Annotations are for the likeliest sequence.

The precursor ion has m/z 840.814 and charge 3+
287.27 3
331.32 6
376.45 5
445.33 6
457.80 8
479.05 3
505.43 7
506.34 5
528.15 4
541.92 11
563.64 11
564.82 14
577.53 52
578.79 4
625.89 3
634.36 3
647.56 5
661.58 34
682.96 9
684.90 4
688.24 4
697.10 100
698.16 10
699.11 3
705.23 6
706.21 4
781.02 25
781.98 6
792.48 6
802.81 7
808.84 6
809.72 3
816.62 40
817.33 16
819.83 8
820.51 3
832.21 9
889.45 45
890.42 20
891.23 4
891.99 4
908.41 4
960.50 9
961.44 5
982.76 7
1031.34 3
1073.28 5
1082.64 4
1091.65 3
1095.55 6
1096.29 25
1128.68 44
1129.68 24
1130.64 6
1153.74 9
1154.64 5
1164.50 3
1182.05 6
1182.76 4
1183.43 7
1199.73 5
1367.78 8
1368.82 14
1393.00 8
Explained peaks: 376.45 (y1); 505.43 (y2); 634.36 (y3); 792.48 (y5); 889.45 (y6); 445.33 (y6++); 960.50 (y7); 1128.68 (y9); 564.82 (y9++); 1199.73 (y10); 1367.78 (y12); 982.76 (y16++); 1095.55 (y18++); 331.32 (b1); 457.80 (b4++); 1082.64 (b6); 541.92 (b6++); 1153.74 (b7); 577.53 (b7++); 625.89 (b8++); 661.58 (b9++); 1393.00 (b10); 697.10 (b10++); 781.02 (b12++); 816.62 (b13++); 1073.28 (b18++); 890.42 (y6 13C); 961.44 (y7 13C); 1129.68 (y9 13C); 1154.64 (b7 13C)
Proposed peptides:
#1 [TMT6plex]-TPEK[TMT6plex]PAAPAAPAAPSAEEK[TMT6plex] (0.99)
Elemental formula: C104[13C]12H189N24[15N]3O34
Monoisotopic mass: 2519.4204 Da
Intensity explained: 71%
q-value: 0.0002
From protein: PH domain-containing protein (PAPYR_1382, A0ABQ8UVQ2)
Position in protein: 466-484
Organism: Paratrimastix pyriformis
Observed mass: 2519.420 Da
Order taken from the database: P2-E3, P5-A6, P11-A12, S15-A16

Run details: Source organism: Paratrimastix pyriformis. Sample conditions: material: cells; tmt channels: differential centrifugation subcellular fractions (LOPIT). Digestion was done with trypsin. The instrument in this experiment was Orbitrap Fusion; ions were fragmented by CID. Expect fragment mass errors of up to 0.5 m/z.